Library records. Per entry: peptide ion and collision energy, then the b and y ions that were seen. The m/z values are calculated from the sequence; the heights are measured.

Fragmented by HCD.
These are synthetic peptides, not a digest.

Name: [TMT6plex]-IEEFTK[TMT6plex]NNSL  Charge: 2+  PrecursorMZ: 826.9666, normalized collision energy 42
* 132.1019=10 <y1>
* 219.1339=30 <y2>
* 343.2543=979 <b1>
* 447.2198=20 <y4>
* 472.2969=959 <b2>
* 601.3395=999 <b3>
* 603.8604=100 <b6^2>
* 660.8818=120 <b7^2>
* 717.9033=80 <b8^2>
* 748.4079=509 <b4>
* 761.4193=30 <b9^2>
* 804.4777=230 <y5>
* 849.4556=240 <b5>
* 905.5254=150 <y6>
* 1052.5938=150 <y7>
* 1181.6364=80 <y8>
* 1310.6790=90 <y9>

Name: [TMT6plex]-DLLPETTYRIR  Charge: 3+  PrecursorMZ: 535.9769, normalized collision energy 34
* 175.1190=375 <y1>
* 345.1971=125 <b1>
* 405.2350=874 <y6^2>
* 458.2812=500 <b2>
* 518.2827=375 <y8^2>
* 571.3653=999 <b3>
* 631.3668=375 <y10^2>
* 659.8638=375 <b9^2>
* 716.4059=125 <b10^2>
* 797.4606=250 <b5>

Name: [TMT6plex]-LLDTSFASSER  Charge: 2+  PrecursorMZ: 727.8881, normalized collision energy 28
* 175.1190=557 <y1>
* 304.1616=29 <y2>
* 343.2543=542 <b1>
* 391.1936=29 <y3>
* 456.3383=257 <b2>
* 478.2256=43 <y4>
* 549.2627=43 <y5>
* 571.3653=999 <b3>
* 672.4130=71 <b4>
* 696.3311=43 <y6>
* 759.4450=100 <b5>
* 884.4108=642 <y8>
* 906.5134=71 <b6>
* 977.5505=114 <b7>
* 999.4378=143 <y9>
* 1064.5825=57 <b8>
* 1112.5219=257 <y10>
* 1151.6146=29 <b9>
* 1280.6571=143 <b10>

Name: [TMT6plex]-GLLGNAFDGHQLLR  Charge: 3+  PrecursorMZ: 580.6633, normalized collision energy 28
* 175.1190=460 <y1>
* 287.1917=20 <b1>
* 288.2030=220 <y2>
* 333.7059=480 <y5^2>
* 362.2166=999 <y6^2>
* 400.2757=230 <b2>
* 401.2871=330 <y3>
* 419.7301=400 <y7^2>
* 493.2643=679 <y8^2>
* 513.3598=390 <b3>
* 528.7829=330 <y9^2>
* 529.3456=500 <y4>
* 570.3813=340 <b4>
* 585.8044=90 <y10^2>
* 606.3221=270 <b10^2>
* 614.3151=60 <y11^2>
* 666.4045=170 <y5>
* 670.3514=270 <b11^2>
* 670.8571=180 <y12^2>
* 684.4242=659 <b5>
* 723.4260=380 <y6>
* 726.8935=200 <b12^2>
* 755.4613=599 <b6>
* 783.4355=150 <b13^2>
* 838.4530=579 <y7>
* 902.5297=60 <b7>
* 985.5214=230 <y8>
* 1017.5566=160 <b8>
* 1056.5585=30 <y9>
* 1074.5781=80 <b9>

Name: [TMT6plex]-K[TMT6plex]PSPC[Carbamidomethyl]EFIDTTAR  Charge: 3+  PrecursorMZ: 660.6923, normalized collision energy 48
* 175.1190=769 <y1>
* 246.1561=190 <y2>
* 294.2177=230 <b1^2>
* 342.7441=60 <b2^2>
* 347.2037=100 <y3>
* 386.2601=320 <b3^2>
* 448.2514=999 <y4>
* 514.8018=250 <b5^2>
* 563.2784=160 <y5>
* 579.3231=490 <b6^2>
* 587.4281=370 <b1>
* 652.8573=90 <b7^2>
* 676.3624=110 <y6>
* 766.9128=30 <b9^2>
* 771.5129=40 <b3>
* 823.4308=160 <y7>
* 952.4734=80 <y8>
* 1112.5040=80 <y9>
* 1209.5569=90 <y10>
* 1393.6416=110 <y12>

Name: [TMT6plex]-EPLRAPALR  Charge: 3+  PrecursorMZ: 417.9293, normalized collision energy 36
* 175.1190=999 <y1>
* 228.6501=260 <y4^2>
* 288.2030=70 <y2>
* 342.2192=70 <y6^2>
* 359.2128=999 <b1>
* 363.2290=400 <b4^2>
* 398.7476=160 <b5^2>
* 447.2876=749 <y8^2>
* 456.2929=839 <y4>
* 482.7925=579 <b7^2>
* 527.3300=539 <y5>
* 539.3345=210 <b8^2>
* 569.3496=340 <b3>
* 683.4311=50 <y6>
* 893.5679=50 <y8>
* 964.5778=30 <b7>

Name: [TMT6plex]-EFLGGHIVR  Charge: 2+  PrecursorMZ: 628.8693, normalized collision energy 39
* 175.1190=849 <y1>
* 274.1874=100 <y2>
* 359.2128=420 <b1>
* 387.2714=50 <y3>
* 435.7372=999 <b6^2>
* 492.2792=150 <b7^2>
* 506.2812=250 <b2>
* 524.3303=60 <y4>
* 541.8134=70 <b8^2>
* 581.3518=40 <y5>
* 619.3653=130 <b3>
* 638.3733=230 <y6>
* 676.3867=140 <b4>
* 733.4082=779 <b5>
* 751.4573=170 <y7>
* 870.4671=420 <b6>
* 898.5258=350 <y8>
* 983.5512=110 <b7>
* 1082.6196=140 <b8>